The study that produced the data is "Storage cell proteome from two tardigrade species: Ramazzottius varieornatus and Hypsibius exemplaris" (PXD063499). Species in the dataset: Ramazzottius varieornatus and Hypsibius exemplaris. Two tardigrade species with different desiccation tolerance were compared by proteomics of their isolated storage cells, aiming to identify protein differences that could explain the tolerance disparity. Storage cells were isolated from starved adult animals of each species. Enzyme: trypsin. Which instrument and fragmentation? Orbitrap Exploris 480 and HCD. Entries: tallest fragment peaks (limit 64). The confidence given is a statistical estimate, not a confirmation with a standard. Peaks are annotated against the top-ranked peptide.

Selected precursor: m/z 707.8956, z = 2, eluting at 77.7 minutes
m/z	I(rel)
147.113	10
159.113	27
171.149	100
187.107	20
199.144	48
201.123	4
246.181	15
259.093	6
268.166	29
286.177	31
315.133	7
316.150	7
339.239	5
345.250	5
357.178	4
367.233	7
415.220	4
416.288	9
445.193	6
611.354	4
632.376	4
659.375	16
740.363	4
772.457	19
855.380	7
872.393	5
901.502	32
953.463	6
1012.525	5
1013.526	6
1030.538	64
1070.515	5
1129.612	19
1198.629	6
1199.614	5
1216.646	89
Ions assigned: y1 +K at 147.113; y2 +V at 246.181; y3 +V at 345.250; y4 +A at 416.288; y6 +NE at 659.375; y7 +L at 772.457; y8 +E at 901.502; y9 +E at 1030.538; y10 +V at 1129.612; y11 +S at 1216.646; b2 +VV at 199.144; b3 +S at 286.177; y9-18 at 1012.525; y9-17 at 1013.526; y11-18 at 1198.629; y11-17 at 1199.614; b3-18 at 268.166; b4-18 at 367.233; a2 at 171.149; internal VS-28 at 159.113; internal VS at 187.107; internal EE at 259.093; internal NEA at 315.133; internal SVE at 316.150; internal ELN at 357.178; internal VSVE at 415.220; internal SVEE at 445.193
Proposed sequence: VVSVEELNEAVVK
Probability: 99%
Modifications: none
Elemental formula: C62H107N15O22
Monoisotopic mass: 1413.7715 Da
Intensity explained: 93%
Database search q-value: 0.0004
Organism: Hypsibius exemplaris
Neutral mass: 1413.777 Da
Residues the ladder does not order: N8-E9